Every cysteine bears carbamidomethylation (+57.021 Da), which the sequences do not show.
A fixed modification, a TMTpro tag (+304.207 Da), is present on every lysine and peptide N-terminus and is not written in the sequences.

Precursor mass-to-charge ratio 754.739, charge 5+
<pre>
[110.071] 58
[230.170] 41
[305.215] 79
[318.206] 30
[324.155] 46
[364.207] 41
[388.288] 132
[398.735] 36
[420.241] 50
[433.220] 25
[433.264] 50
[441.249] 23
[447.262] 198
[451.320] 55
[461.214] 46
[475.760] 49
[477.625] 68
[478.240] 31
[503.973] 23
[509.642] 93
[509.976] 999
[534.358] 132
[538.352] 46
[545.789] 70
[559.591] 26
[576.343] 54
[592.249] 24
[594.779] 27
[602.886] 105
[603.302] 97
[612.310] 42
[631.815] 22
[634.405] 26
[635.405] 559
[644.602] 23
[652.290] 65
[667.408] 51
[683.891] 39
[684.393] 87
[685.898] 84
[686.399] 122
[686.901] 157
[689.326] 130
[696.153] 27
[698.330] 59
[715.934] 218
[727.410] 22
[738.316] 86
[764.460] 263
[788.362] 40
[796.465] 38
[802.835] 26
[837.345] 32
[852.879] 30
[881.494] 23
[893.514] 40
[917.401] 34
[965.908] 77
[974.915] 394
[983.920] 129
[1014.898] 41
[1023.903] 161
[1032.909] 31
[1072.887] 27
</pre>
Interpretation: DRPHAS[Phospho]GT[Phospho]DGDES[Phospho]EEDPPEHKPSK
P(correct): 99%
Chemical formula: C130[13C]21H239N36[15N]6O63P3
Explained intensity: 55%
Order not shown by the fragments: P3-A5, S6-D16
Peak identities:
* 451.320 = y1 +K
* 538.352 = y2 +S
* 635.405 = y3 +P
* 318.206 = y3++
* 534.358 = y4++ +K
* 602.886 = y5++ +H
* 667.408 = y6++ +E
* 715.934 = y7++ +P
* 477.625 = y7+++
* 764.460 = y8++ +P
* 509.976 = y8+++
* 420.241 = b1 +D
* 576.343 = b2 +R
* 881.494 = b5 +PHA
* 441.249 = b5++
* 475.760 = b6-H3PO4++
* 594.779 = b8-H3PO4++
* 652.290 = b9-H3PO4++
* 738.316 = b11-H3PO4++
* 802.835 = b12-H3PO4++
* 1072.887 = b16-H3PO4++
* 324.155 = internal-PPE
* 461.214 = internal-PPEH
* 796.465 = internal-PEHK
* 893.514 = internal-PPEHK
* 110.071 = H immonium
* 305.215 = intact tag

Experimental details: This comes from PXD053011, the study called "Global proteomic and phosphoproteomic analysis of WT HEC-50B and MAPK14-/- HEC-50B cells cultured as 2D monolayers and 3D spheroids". The sample was prepared from Homo sapiens. Sample details: strain: HEC-50B; material: cells; time: 12 days culture; extract: phosphopeptides (Fe-NTA enrichment); mixed conditions: wild type and MAPK14 knockout, 2D monolayer and 3D spheroid; fraction: 1. Protease for the digest: trypsin. Acquisition details: instrument Orbitrap Exploris 480, fragmentation HCD.